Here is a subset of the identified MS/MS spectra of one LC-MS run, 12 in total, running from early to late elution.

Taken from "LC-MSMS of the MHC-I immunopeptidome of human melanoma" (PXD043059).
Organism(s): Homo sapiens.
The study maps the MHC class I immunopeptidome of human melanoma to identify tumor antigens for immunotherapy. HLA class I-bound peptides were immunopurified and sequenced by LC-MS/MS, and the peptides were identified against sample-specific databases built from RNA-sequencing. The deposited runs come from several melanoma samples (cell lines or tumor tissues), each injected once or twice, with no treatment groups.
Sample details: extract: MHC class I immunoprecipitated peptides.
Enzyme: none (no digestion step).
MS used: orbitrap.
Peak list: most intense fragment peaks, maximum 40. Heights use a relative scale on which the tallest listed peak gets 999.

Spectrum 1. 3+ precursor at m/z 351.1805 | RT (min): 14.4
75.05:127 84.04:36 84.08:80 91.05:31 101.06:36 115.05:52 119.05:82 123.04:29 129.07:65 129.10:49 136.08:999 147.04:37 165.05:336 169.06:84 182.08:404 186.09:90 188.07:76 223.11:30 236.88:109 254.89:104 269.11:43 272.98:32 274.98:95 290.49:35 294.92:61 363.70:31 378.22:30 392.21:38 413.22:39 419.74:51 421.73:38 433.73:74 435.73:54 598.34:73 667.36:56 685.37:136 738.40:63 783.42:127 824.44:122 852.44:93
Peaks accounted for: 182.08 is y1 +Y | 269.11 is y2 +S | 433.73 is y9++ | 186.09 is b2 +GQ | 363.70 is b8++ | 783.42 is b9 +G | 392.21 is b9++ | 435.73 is b10++ +S | 169.06 is b2-NH3 | 852.44 is b10-H2O | 115.05 is internal GG | 129.07 is internal AG | 84.04 is Q-NH3 immonium | 84.08 is K-NH3 immonium | 136.08 is Y immonium
Ranked matches:
1) GQKRAAGGGSY (0.90)
Molecular formula: C43H70N16O15
Backbone bonds with an ion: 4 of 10
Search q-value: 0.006

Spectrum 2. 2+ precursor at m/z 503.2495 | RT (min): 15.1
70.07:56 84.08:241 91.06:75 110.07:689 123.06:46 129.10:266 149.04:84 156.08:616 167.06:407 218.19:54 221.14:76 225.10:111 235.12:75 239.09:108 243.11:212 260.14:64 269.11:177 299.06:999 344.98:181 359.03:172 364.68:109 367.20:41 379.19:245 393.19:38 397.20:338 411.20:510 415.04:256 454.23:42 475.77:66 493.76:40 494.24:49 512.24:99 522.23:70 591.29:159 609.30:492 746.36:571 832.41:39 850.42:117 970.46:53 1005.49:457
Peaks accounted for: 156.08 is y1 +H | 243.11 is y2 +S | 411.20 is y4 +PA | 512.24 is y5 +T | 609.30 is y6 +P | 746.36 is y7 +H | 260.14 is b2 +KM | 397.20 is b3 +H | 850.42 is b8 | 225.10 is y2-H2O | 393.19 is y4-H2O | 591.29 is y6-H2O | 364.68 is y7-H2O++ | 379.19 is b3-H2O | 832.41 is b8-H2O | 494.24 is parent-H2O++ | 1005.49 is parent | 235.12 is internal HP | 269.11 is internal MH | 367.20 is internal PTPA | 454.23 is internal PTPAS | 70.07 is P immonium | 84.08 is K-NH3 immonium | 110.07 is H immonium
Ranked matches:
1) KMHPTPASH (0.99)
Molecular formula: C43H68N14O12S
Backbone bonds with an ion: 6 of 8
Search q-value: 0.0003

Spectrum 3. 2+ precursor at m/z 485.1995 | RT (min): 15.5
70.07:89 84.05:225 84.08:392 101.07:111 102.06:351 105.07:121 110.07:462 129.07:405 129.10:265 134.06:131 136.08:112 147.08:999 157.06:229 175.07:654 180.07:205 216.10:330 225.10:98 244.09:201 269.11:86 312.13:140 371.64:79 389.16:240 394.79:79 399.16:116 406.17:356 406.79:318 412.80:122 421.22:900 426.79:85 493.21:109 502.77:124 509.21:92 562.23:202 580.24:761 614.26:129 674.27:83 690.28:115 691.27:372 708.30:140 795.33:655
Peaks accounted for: 269.11 is y2 +SY | 406.17 is y3 +H | 493.21 is y4 +S | 580.24 is y5 +S | 708.30 is y6 +Q | 795.33 is y7 +S | 175.07 is b2 +SS | 562.23 is y5-H2O | 690.28 is y6-H2O | 691.27 is y6-NH3 | 389.16 is y7-H2O++ | 157.06 is b2-H2O | 244.09 is b3-H2O | 147.08 is a2 | 216.10 is internal SQ | 225.10 is internal SH | 312.13 is internal SSH | 399.16 is internal SSHS | 84.05 is Q-NH3 immonium | 101.07 is Q immonium | 110.07 is H immonium | 136.08 is Y immonium
Ranked matches:
1) SSSQSSHSY (0.99)
Molecular formula: C38H56N12O18
Backbone bonds with an ion: 6 of 8
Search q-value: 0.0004

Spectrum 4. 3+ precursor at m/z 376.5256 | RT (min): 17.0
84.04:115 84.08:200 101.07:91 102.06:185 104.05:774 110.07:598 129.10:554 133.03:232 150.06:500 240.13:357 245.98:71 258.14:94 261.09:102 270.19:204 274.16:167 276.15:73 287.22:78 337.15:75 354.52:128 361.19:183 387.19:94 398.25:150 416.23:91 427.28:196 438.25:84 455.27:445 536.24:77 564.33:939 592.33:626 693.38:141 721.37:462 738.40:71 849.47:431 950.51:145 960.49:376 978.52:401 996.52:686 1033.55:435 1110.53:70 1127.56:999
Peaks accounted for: 150.06 is y1 +M | 536.24 is y4 +EKE | 337.15 is y5++ +H | 270.19 is b2 +RL | 398.25 is b3 +Q | 455.27 is b4 +G | 592.33 is b5 +H | 721.37 is b6 +E | 361.19 is b6++ | 849.47 is b7 +K | 978.52 is b8 +E | 261.09 is y2-H2O | 438.25 is b4-NH3 | 416.23 is b7-H2O++ | 960.49 is b8-H2O | 427.28 is a4 | 564.33 is a5 | 693.38 is a6 | 950.51 is a8 | 1127.56 is parent | 240.13 is internal EK-H2O | 258.14 is internal EK | 387.19 is internal EKE | 84.08 is K-NH3 immonium | 101.07 is Q immonium | 102.06 is E immonium | 104.05 is M immonium | 110.07 is H immonium
Ranked matches:
1) RLQGHEKEM (0.99)
Molecular formula: C46H78N16O15S
Backbone bonds with an ion: 7 of 8
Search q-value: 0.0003

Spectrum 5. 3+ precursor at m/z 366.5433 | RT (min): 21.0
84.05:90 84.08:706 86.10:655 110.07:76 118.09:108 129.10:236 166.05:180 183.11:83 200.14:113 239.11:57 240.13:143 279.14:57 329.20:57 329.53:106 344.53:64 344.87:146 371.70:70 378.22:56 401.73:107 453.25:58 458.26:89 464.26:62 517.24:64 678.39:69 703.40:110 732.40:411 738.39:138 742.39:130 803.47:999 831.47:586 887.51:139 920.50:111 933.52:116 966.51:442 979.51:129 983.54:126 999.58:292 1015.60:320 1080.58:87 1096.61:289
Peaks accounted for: 166.05 is y1 +M[+15.9949] | 279.14 is y2 +L | 517.24 is y4 +TH | 742.39 is y6 +PK | 371.70 is y6++ | 453.25 is y4-CH4SO | 678.39 is y6-CH4SO | 240.13 is b2-NH3 | 401.73 is b7-NH3++ | 84.05 is Q-NH3 immonium | 84.08 is K-NH3 immonium | 86.10 is L/I immonium | 110.07 is H immonium
Ranked matches:
1) KQVPKTHLM[+15.9949] (0.99)
Molecular formula: C48H84N14O13S
Backbone bonds with an ion: 4 of 8
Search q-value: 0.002

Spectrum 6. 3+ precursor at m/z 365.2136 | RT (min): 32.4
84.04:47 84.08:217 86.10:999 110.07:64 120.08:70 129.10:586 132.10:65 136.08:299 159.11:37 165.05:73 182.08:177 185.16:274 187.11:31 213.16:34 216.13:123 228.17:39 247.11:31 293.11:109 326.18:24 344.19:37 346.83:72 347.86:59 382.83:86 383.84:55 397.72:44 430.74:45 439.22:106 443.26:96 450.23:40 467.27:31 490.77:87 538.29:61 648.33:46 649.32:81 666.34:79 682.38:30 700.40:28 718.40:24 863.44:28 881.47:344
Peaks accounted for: 182.08 is y1 +Y | 439.22 is y3 +KE | 538.29 is y4 +V | 666.34 is y5 +Q | 397.72 is y6++ +K | 881.47 is y7 +S | 490.77 is y8++ +V | 213.16 is b2 +LV | 293.11 is y2-H2O | 648.33 is y5-H2O | 649.32 is y5-NH3 | 185.16 is a2 | 159.11 is internal VS-CO | 187.11 is internal VS | 216.13 is internal SK | 228.17 is internal VK | 326.18 is internal SKQ-H2O | 344.19 is internal SKQ | 443.26 is internal VSKQ | 84.04 is E-H2O immonium | 84.08 is K-NH3 immonium | 86.10 is L/I immonium | 136.08 is Y immonium
Ranked matches:
1) LVSKQVKEY (0.99)
Molecular formula: C50H84N12O15
Backbone bonds with an ion: 7 of 8
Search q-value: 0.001

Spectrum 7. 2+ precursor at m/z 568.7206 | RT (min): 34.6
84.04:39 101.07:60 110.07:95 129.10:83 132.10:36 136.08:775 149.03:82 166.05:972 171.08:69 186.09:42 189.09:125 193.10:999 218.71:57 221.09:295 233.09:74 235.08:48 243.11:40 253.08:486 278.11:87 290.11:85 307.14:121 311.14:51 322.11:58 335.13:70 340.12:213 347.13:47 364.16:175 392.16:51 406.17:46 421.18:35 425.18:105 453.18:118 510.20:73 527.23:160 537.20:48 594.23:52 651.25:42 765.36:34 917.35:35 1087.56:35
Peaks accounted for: 166.05 is y1 +M[+15.9949] | 253.08 is y2 +S | 340.12 is y3 +S | 221.09 is b2 +GY | 278.11 is b3 +G | 335.13 is b4 +G | 392.16 is b5 +G | 189.09 is y2-CH4SO | 235.08 is y2-H2O | 322.11 is y3-H2O | 537.20 is b6-H2O | 594.23 is b7-H2O | 651.25 is b8-H2O | 193.10 is a2 | 307.14 is a4 | 364.16 is a5 | 186.09 is internal GQ | 243.11 is internal GGQ | 406.17 is internal YGGQ | 84.04 is Q-NH3 immonium | 101.07 is Q immonium | 136.08 is Y immonium
Ranked matches:
1) GYGGGYGGQSSM[+15.9949] (0.99)
Molecular formula: C46H65N13O19S
Backbone bonds with an ion: 7 of 11
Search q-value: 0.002

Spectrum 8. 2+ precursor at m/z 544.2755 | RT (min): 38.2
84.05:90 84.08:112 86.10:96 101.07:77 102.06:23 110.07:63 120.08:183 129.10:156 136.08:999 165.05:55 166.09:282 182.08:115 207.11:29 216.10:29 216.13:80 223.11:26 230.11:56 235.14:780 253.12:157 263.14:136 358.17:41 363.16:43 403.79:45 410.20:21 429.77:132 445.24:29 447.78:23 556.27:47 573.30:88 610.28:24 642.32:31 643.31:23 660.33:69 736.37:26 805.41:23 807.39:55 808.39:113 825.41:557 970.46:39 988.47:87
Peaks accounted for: 166.09 is y1 +F | 253.12 is y2 +S | 610.28 is y5 +TQQ | 825.41 is y7 +SK | 988.47 is y8 +Y | 263.14 is b2 +VY | 363.16 is y3-H2O | 808.39 is y7-NH3 | 970.46 is y8-H2O | 235.14 is a2 | 216.10 is internal QS | 216.13 is internal SK | 230.11 is internal TQ | 358.17 is internal TQQ | 84.05 is Q-NH3 immonium | 84.08 is K-NH3 immonium | 101.07 is Q immonium | 120.08 is F immonium | 136.08 is Y immonium
Ranked matches:
1) VYSKTQQSF (0.99)
Molecular formula: C49H74N12O16
Backbone bonds with an ion: 5 of 8
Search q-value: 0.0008

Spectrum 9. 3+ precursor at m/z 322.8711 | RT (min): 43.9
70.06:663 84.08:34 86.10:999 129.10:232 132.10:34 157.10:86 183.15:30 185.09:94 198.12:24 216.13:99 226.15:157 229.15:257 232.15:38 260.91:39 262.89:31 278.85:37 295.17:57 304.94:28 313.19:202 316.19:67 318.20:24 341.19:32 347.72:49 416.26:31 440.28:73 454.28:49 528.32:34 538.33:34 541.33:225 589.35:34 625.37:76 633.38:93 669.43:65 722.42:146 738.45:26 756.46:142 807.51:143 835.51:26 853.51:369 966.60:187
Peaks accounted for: 132.10 is y1 +L | 229.15 is y2 +P | 316.19 is y3 +S | 541.33 is y5 +PK | 669.43 is y6 +K | 756.46 is y7 +S | 853.51 is y8 +P | 738.45 is b7 | 835.51 is b8 +P | 183.15 is a2 | 807.51 is a8 | 966.60 is parent | 157.10 is internal PS-CO | 185.09 is internal PS | 198.12 is internal SK-H2O | 216.13 is internal SK | 226.15 is internal KP | 295.17 is internal PSK-H2O | 313.19 is internal PSK | 538.33 is internal PSKPK | 625.37 is internal PSKPKS | 70.06 is P immonium | 84.08 is K-NH3 immonium | 86.10 is L/I immonium
Ranked matches:
1) LPSKPKSPL (0.99)
Molecular formula: C45H79N11O12
Backbone bonds with an ion: 7 of 8
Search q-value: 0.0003

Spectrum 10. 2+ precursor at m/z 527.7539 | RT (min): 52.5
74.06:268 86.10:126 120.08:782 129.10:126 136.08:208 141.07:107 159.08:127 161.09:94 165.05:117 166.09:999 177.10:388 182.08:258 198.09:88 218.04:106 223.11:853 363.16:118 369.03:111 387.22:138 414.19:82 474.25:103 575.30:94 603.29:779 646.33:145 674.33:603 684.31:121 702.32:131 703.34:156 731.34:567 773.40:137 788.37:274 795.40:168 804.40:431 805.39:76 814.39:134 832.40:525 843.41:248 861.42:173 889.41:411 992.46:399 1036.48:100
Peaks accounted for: 166.09 is y1 +F | 223.11 is y2 +G | 387.22 is b3 +RMV | 474.25 is b4 +S | 603.29 is b5 +E | 674.33 is b6 +A | 731.34 is b7 +G | 832.40 is b8 +T | 889.41 is b9 +G | 363.16 is y4-H2O | 814.39 is b8-H2O | 575.30 is a5 | 646.33 is a6 | 804.40 is a8 | 861.42 is a9 | 141.07 is internal GT-H2O | 159.08 is internal GT | 74.06 is T immonium | 120.08 is F immonium
Ranked matches:
1) RMVSEAGTGF (0.99)
Molecular formula: C44H71N13O15S
Backbone bonds with an ion: 7 of 9
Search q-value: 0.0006

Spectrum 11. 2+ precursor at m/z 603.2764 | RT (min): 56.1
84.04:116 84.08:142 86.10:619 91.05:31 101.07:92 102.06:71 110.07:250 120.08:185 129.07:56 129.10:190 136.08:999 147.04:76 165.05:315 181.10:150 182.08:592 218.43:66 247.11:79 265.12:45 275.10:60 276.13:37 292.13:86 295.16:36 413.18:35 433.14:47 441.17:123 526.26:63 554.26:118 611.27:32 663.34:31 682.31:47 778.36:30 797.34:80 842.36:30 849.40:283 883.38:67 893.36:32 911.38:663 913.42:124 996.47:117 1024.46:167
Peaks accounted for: 182.08 is y1 +Y | 295.16 is y2 +L | 441.17 is b4 | 611.27 is b6 +LG | 682.31 is b7 +A | 797.34 is b8 +D | 911.38 is b10 +GG | 1024.46 is b11 +L | 893.36 is b10-H2O | 413.18 is a4 | 883.38 is a10 | 996.47 is a11 | 101.07 is internal GA-CO | 129.07 is internal GA | 84.04 is E-H2O immonium | 86.10 is L/I immonium | 102.06 is E immonium | 110.07 is H immonium | 136.08 is Y immonium
Ranked matches:
1) SSEHLGADGGLY (0.99)
Molecular formula: C51H76N14O20
Backbone bonds with an ion: 6 of 11
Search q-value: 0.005

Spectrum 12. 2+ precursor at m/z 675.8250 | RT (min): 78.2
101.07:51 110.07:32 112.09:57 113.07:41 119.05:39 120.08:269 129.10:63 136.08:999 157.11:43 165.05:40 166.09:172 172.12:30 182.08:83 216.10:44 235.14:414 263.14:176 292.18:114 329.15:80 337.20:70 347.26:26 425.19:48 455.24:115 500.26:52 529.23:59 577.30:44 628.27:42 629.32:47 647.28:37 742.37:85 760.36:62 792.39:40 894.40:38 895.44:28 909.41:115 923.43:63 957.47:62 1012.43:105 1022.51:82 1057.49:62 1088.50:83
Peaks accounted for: 166.09 is y1 +F | 329.15 is y2 +Y | 742.37 is y6 | 957.47 is y8 +SQ | 1088.50 is y9 +M | 263.14 is b2 +VY | 909.41 is b8 | 1022.51 is b9 +L | 235.14 is a2 | 216.10 is internal SQ | 101.07 is Q immonium | 120.08 is F immonium | 136.08 is Y immonium
Ranked matches:
1) VYMSQKGDLYF (0.99)
Molecular formula: C63H91N13O18S
Backbone bonds with an ion: 6 of 10
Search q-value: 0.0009